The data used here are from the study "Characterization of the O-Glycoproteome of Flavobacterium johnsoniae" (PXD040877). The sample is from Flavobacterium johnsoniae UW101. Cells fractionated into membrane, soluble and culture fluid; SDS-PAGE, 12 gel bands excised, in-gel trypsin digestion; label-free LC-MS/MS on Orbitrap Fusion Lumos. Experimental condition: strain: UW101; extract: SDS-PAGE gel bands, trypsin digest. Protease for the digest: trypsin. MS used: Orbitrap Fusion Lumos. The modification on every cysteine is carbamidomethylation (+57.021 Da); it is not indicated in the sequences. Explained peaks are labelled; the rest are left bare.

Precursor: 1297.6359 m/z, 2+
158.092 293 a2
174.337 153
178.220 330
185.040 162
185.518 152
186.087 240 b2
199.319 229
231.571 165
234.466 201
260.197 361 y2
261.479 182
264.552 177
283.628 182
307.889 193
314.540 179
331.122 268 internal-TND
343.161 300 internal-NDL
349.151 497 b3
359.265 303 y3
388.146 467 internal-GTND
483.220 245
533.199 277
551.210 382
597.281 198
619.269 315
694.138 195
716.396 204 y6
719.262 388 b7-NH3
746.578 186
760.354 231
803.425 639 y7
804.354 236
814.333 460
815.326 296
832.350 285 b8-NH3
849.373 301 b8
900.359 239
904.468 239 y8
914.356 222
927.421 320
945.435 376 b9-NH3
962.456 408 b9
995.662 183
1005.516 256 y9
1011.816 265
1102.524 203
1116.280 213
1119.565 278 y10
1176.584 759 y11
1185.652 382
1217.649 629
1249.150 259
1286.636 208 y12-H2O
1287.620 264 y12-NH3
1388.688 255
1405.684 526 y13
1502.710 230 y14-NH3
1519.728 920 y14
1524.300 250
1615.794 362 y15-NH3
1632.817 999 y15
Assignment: NAYGTNDLILNTQGNTTSNNEVLK [0.99]
Modifications: none
Calculated mass: 2593.2620 Da
Share of listed intensity explained: 54%
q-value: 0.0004
Source protein: Hypothetical lipoprotein (Fjoh_5006, A5F9W8)
Species: Flavobacterium johnsoniae
Measured neutral mass: 2593.257 Da